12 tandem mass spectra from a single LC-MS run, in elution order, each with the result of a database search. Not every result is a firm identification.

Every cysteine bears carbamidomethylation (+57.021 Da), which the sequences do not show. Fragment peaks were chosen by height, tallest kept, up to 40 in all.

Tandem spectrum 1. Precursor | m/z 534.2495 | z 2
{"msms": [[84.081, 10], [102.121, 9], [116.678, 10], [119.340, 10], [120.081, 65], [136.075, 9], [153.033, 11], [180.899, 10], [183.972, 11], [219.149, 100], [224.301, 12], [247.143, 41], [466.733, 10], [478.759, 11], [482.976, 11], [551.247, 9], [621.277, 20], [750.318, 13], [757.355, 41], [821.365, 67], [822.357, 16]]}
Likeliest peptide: VFAENM[Oxidation]QGR
Confidence: very likely, 90%
Modified residues: oxidation on M6
Calculated monoisotopic mass: 1066.4866 Da
Explained intensity: 70%
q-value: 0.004
Fragment assignments: [(219.15, "a2"), (821.37, "y7"), (120.08, "Imm-F"), (247.14, "b2"), (757.36, "y7-CH4SO"), (621.28, "y5"), (750.32, "y6")]

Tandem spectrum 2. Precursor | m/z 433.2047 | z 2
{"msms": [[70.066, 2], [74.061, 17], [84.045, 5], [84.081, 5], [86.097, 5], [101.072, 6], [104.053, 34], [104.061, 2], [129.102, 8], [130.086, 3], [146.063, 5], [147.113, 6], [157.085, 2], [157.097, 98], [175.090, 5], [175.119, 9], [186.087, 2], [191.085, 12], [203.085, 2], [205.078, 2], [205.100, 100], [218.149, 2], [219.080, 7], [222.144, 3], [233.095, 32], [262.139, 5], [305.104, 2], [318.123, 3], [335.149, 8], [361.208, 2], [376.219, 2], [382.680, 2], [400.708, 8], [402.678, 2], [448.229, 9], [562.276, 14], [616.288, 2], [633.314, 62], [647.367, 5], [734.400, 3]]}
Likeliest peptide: TMANICR
Confidence: near certain, 99%
Modified residues: only the fixed ones
Calculated monoisotopic mass: 864.3946 Da
Explained intensity: 61%
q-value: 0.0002
Fragment assignments: [(205.10, "a2"), (633.31, "y5"), (104.05, "Imm-M"), (233.10, "b2"), (74.06, "a1"), (562.28, "y4"), (175.12, "y1"), (448.23, "y3"), (335.15, "y2"), (175.09, "internal-MA-CO"), (86.10, "Imm-L/I"), (318.12, "y2-NH3"), (186.09, "internal-AN"), (616.29, "y5-NH3"), (203.09, "internal-MA"), (382.68, "y6++")]

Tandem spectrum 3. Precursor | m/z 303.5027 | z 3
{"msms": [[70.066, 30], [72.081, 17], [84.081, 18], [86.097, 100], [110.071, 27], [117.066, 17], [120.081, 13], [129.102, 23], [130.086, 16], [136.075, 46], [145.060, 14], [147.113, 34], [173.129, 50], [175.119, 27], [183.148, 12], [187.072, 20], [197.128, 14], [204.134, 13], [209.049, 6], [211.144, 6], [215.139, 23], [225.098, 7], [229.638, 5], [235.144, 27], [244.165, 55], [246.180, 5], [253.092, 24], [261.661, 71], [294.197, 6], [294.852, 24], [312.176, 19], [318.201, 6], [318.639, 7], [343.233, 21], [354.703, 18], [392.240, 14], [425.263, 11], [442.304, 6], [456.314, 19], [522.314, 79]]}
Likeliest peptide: SGEIPLHR
Confidence: near certain, 99%
Modified residues: none
Calculated monoisotopic mass: 907.4876 Da
Explained intensity: 46%
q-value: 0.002
Fragment assignments: [(86.10, "Imm-L/I"), (522.31, "y4"), (261.66, "y4++"), (70.07, "Imm-P"), (175.12, "y1"), (110.07, "Imm-H"), (187.07, "internal-GE"), (312.18, "y2"), (117.07, "a2"), (145.06, "b2"), (183.15, "internal-IP-CO"), (425.26, "y3"), (211.14, "internal-IP"), (318.20, "y5++")]

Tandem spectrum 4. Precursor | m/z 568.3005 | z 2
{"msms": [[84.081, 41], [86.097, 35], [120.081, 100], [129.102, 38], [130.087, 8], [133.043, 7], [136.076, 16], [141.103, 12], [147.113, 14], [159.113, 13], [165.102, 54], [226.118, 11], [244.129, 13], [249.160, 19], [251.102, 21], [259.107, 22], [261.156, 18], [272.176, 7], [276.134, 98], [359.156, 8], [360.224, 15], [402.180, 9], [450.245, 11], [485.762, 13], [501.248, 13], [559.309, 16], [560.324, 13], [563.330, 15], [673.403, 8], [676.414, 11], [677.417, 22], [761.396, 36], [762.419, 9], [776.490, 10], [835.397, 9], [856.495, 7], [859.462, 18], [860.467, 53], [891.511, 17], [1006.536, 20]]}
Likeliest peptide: FQVGACIVNK
Confidence: near certain, 99%
Modified residues: only the fixed ones
Calculated monoisotopic mass: 1134.5856 Da
Explained intensity: 58%
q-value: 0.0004
Fragment assignments: [(120.08, "Imm-F"), (276.13, "b2"), (860.47, "y8"), (84.08, "Imm-K-NH3"), (129.10, "y1-H2O"), (761.40, "y7"), (86.10, "Imm-L/I"), (259.11, "b2-NH3"), (261.16, "y2"), (360.22, "y3"), (147.11, "y1"), (244.13, "y2-NH3"), (402.18, "internal-GACI"), (130.09, "y1-NH3"), (133.04, "Imm-C(cam)")]
Likely interfering peptide: KDDVILFAGR/2 at m/z 567.32, with b3 359.16, y4 450.25, y5 563.33, y6 676.41

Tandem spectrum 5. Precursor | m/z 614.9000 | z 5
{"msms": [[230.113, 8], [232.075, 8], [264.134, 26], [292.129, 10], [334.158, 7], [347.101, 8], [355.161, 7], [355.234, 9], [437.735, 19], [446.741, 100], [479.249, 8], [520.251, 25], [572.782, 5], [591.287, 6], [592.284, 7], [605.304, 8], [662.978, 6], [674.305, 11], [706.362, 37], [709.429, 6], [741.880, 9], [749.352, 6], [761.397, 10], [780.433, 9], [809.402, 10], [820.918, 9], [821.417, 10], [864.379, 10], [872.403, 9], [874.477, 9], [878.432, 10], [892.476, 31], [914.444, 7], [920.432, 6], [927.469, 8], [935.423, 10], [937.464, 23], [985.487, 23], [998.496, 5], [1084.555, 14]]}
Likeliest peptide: GFGFGHAPTLVCADGTAPAVHDPRPNSGHK
Confidence: very likely, 90%
Modified residues: only the fixed ones
Calculated monoisotopic mass: 3069.4628 Da
Explained intensity: 62%
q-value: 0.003
Fragment assignments: [(446.74, "y8++"), (706.36, "y13++"), (892.48, "y8"), (520.25, "internal-PAVHD"), (985.49, "b10"), (437.74, "y8-H2O++"), (1084.56, "b11"), (674.31, "b7"), (878.43, "y17++"), (821.42, "y16++ iso1"), (741.88, "y14++"), (872.40, "b9"), (820.92, "y16++"), (347.10, "internal-CAD"), (232.08, "internal-CA"), (230.11, "internal-GTA"), (662.98, "y19+++"), (572.78, "y10++")]

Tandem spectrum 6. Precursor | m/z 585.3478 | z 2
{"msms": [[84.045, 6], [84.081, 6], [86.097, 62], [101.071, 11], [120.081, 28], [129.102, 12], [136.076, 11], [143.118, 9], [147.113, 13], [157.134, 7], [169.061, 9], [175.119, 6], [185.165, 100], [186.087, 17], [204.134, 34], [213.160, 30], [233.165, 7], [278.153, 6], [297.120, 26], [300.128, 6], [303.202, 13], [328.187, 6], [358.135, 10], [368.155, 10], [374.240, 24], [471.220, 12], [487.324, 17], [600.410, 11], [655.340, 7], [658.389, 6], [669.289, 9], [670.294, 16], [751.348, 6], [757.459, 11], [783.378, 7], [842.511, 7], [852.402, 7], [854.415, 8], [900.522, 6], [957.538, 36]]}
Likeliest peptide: LVDNQIIAVGK
Confidence: near certain, 99%
Modified residues: none
Calculated monoisotopic mass: 1168.6816 Da
Explained intensity: 64%
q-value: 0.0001
Fragment assignments: [(185.17, "a2"), (86.10, "Imm-L/I"), (957.54, "y9"), (204.13, "y2"), (213.16, "b2"), (374.24, "y4"), (487.32, "y5"), (147.11, "y1"), (303.20, "y3"), (129.10, "y1-H2O"), (471.22, "internal-DNQI"), (600.41, "y6"), (101.07, "Imm-Q"), (358.14, "internal-DNQ"), (842.51, "y8"), (84.05, "Imm-Q-NH3"), (328.19, "b3"), (84.08, "Imm-K-NH3")]

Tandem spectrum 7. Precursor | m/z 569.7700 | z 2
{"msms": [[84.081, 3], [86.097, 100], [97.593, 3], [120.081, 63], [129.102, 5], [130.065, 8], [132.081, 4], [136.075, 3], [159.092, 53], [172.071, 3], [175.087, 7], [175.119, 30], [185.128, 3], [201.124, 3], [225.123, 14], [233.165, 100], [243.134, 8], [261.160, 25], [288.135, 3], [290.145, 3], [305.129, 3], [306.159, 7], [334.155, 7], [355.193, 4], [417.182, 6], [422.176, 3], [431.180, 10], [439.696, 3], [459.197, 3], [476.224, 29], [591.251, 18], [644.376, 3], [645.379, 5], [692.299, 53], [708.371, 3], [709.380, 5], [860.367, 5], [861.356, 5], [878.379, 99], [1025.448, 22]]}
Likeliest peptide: IFWTDWDR
Confidence: near certain, 99%
Modified residues: none
Calculated monoisotopic mass: 1137.5243 Da
Explained intensity: 87%
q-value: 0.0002
Fragment assignments: [(86.10, "Imm-L/I"), (233.17, "a2"), (878.38, "y6"), (120.08, "Imm-F"), (692.30, "y5"), (159.09, "Imm-W"), (175.12, "y1"), (476.22, "y3"), (261.16, "b2"), (1025.45, "y7"), (591.25, "y4"), (431.18, "y6-NH3++"), (334.16, "internal-FW"), (306.16, "internal-FW-CO"), (860.37, "y6-H2O"), (861.36, "y6-NH3"), (459.20, "y3-NH3"), (290.15, "y2"), (439.70, "y6++"), (288.14, "internal-WT")]

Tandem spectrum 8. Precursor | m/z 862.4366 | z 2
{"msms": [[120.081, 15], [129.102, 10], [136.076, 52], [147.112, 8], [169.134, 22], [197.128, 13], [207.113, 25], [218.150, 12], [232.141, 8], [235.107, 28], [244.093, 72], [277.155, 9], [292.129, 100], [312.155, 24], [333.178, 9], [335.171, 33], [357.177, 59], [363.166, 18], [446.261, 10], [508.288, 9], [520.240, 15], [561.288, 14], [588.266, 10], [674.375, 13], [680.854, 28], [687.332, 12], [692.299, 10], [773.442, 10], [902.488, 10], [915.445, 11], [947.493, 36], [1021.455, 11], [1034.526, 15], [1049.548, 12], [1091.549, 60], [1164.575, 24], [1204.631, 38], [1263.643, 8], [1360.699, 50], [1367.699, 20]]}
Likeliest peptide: DQLYLGSPINDYIGR
Confidence: near certain, 99%
Modified residues: none
Calculated monoisotopic mass: 1722.8577 Da
Explained intensity: 42%
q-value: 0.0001
Fragment assignments: [(244.09, "b2"), (1091.55, "y10"), (357.18, "b3"), (136.08, "Imm-Y"), (1204.63, "y11"), (947.49, "y8"), (1367.70, "y12"), (1034.53, "y9"), (520.24, "b4"), (508.29, "y4"), (277.16, "internal-LY"), (232.14, "y2")]
Likely interfering peptide: YAGAPVDFEVIDIDAK/2 at m/z 861.93, with y1 147.11, y2 218.15, b2 235.11, b3 292.13, y3 333.18, b4 363.17, y4 446.26, y5 561.29, y6 674.38, y7 773.44, y8 902.49, y9 1049.55, y10 1164.58, y11 1263.64, y12 1360.70

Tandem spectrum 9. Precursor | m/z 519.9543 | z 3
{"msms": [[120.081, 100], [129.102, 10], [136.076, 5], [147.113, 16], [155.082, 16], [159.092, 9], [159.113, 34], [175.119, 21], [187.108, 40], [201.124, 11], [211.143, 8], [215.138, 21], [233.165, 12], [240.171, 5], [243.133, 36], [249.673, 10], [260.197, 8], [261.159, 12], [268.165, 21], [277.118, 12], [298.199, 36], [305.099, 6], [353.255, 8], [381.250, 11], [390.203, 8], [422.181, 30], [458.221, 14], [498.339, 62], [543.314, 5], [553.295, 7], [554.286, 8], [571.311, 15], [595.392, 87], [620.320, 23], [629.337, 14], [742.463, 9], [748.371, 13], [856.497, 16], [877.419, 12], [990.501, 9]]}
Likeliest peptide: LTENIMNFPPLIR
Confidence: near certain, 99%
Modified residues: none
Calculated monoisotopic mass: 1556.8385 Da
Explained intensity: 53%
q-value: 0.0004
Fragment assignments: [(120.08, "Imm-F"), (595.39, "y5"), (498.34, "y4"), (298.20, "y5++"), (175.12, "y1"), (215.14, "b2"), (856.50, "y7"), (571.31, "b5"), (458.22, "b4"), (249.67, "y4++"), (742.46, "y6"), (554.29, "b5-NH3"), (211.14, "internal-PL"), (553.30, "b5-H2O"), (543.31, "a5")]

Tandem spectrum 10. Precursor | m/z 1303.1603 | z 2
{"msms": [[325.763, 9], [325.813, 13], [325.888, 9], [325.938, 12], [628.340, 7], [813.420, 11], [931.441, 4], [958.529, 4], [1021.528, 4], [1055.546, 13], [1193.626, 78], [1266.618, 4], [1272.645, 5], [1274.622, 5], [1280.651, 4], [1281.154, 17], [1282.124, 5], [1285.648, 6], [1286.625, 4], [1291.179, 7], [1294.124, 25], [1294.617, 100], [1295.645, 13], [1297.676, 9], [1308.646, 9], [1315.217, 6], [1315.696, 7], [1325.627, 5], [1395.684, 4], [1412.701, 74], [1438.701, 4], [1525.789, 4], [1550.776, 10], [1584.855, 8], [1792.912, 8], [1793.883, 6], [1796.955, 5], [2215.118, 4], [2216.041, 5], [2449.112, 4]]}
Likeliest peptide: RTQGQLEIEIEDLGAQLNAYTSR
Confidence: toss-up, 60%
Other contenders: none of these - toss-up, 40%
Fragment assignments: [(1193.63, "y11"), (1412.70, "b12"), (1055.55, "b9"), (813.42, "b7"), (1550.78, "y14"), (1297.68, "b11"), (1308.65, "y12"), (1792.91, "y16"), (1395.68, "b12-NH3"), (1525.79, "b13"), (1280.65, "b11-NH3")]

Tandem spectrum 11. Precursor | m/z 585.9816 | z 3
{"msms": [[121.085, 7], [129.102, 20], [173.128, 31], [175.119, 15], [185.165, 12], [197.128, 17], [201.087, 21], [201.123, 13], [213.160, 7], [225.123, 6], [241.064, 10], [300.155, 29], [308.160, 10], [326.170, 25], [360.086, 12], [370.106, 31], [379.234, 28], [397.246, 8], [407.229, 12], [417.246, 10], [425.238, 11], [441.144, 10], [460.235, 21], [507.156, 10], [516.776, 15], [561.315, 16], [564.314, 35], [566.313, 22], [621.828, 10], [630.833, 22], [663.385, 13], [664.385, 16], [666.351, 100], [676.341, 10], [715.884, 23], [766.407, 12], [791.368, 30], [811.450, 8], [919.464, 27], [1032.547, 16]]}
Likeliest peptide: [Gln->pyro-Glu]-QLTVAEVIKDDSWLR
Confidence: near certain, 99%
Modified residues: cyclisation to pyroglutamate on the N-terminus
Calculated monoisotopic mass: 1754.9203 Da
Explained intensity: 72%
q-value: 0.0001
Fragment assignments: [(666.35, "y11++"), (173.13, "internal-TV-CO"), (791.37, "y6"), (300.16, "internal-VAE"), (919.46, "y7"), (326.17, "b3"), (715.88, "y12++"), (630.83, "y10++"), (566.31, "y9++"), (201.09, "internal-AE"), (460.24, "y7++"), (197.13, "a2"), (1032.55, "y8"), (561.32, "y4"), (175.12, "y1"), (516.78, "y8++"), (201.12, "internal-TV"), (766.41, "y13++"), (185.17, "internal-VI-CO"), (407.23, "b4-H2O"), (425.24, "b4"), (621.83, "y10-H2O++"), (676.34, "y5"), (308.16, "b3-H2O"), (397.25, "a4"), (213.16, "internal-VI"), (225.12, "b2")]

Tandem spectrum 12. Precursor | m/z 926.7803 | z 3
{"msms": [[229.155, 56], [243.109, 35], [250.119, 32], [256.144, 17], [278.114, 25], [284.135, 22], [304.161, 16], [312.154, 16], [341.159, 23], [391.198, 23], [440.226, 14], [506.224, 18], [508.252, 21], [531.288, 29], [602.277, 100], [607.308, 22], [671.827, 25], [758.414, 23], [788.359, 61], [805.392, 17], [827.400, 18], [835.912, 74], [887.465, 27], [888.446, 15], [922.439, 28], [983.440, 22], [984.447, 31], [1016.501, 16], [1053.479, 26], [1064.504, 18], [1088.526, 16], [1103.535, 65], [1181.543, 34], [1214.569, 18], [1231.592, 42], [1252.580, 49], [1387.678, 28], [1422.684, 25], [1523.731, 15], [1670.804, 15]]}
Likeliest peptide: NQSPVTGSQMIQAMLQYIWPENDK
Confidence: toss-up, 60%
Other contenders: none of these - toss-up, 40%
Fragment assignments: [(602.28, "y5"), (788.36, "y6"), (243.11, "b2"), (508.25, "b5-H2O"), (1064.50, "y8")]

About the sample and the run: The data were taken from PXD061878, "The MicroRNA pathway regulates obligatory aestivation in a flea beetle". Species sampled: Psylliodes chrysocephalus. Conditions of this sample: material: whole body, adult females (pool of 4). Protease for the digest: trypsin. The measurements used Q Exactive as the mass spectrometer and HCD for fragmentation.